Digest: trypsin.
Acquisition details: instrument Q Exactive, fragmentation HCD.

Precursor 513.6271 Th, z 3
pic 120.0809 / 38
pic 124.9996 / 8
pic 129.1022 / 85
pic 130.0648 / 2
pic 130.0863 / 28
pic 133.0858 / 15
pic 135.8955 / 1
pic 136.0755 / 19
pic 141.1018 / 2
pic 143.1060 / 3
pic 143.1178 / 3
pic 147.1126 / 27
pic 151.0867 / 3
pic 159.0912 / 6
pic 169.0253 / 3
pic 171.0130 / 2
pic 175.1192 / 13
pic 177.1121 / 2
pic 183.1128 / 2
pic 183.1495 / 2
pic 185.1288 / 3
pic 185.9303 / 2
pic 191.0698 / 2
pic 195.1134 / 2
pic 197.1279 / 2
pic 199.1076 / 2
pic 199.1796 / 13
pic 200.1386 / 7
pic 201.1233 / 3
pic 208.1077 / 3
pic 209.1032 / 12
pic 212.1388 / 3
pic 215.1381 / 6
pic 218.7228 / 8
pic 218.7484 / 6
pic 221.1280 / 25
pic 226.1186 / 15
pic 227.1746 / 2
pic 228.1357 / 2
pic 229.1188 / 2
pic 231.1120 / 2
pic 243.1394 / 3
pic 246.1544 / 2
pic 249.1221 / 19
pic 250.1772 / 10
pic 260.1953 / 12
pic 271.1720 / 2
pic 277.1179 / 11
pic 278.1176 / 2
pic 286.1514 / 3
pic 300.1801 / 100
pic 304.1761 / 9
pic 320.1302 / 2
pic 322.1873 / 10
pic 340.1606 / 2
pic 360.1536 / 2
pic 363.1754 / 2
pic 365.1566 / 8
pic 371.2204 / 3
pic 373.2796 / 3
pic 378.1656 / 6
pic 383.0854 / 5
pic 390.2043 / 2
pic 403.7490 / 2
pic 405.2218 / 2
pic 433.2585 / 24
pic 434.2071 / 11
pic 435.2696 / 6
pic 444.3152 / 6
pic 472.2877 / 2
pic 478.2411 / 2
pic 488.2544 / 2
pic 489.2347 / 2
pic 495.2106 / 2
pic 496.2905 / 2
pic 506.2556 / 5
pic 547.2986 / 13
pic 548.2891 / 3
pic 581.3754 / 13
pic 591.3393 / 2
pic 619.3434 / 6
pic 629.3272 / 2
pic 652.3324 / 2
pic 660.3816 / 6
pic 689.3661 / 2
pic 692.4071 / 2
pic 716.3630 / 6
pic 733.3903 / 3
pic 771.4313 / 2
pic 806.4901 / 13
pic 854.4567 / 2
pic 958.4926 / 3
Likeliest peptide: KTFELNPQHAIIK
ID confidence: 99%
Modifications: none; Calculated monoisotopic mass: 1537.8617 Da; Precursor error: -1.4 ppm; Share of listed intensity explained: 41%; Measured neutral mass: 1537.859 Da
Interpreted peaks: 120.0809 immonium F, 129.1022 y1-H2O+, 130.0863 y1-NH3+, 147.1126 y1+, 212.1388 b2-H2O+, 260.1953 y2+, 322.1873 int HAI, 340.1606 int NPQ, 360.1536 int TFE-H2O, 363.1754 int PQH, 373.2796 y3+, 378.1656 int TFE, 390.2043 int FEL, 403.7490 y7++, 435.2696 int HAII, 444.3152 y4+, 488.2544 b4-H2O+, 489.2347 b4-NH3+, 506.2556 b4+, 547.2986 int PQHAI, 548.2891 b9++, 581.3754 y5+, 619.3434 b5+, 660.3816 int PQHAII, 692.4071 y6-NH3+, 716.3630 b6-NH3+, 733.3903 b6+, 806.4901 y7+, 958.4926 b8+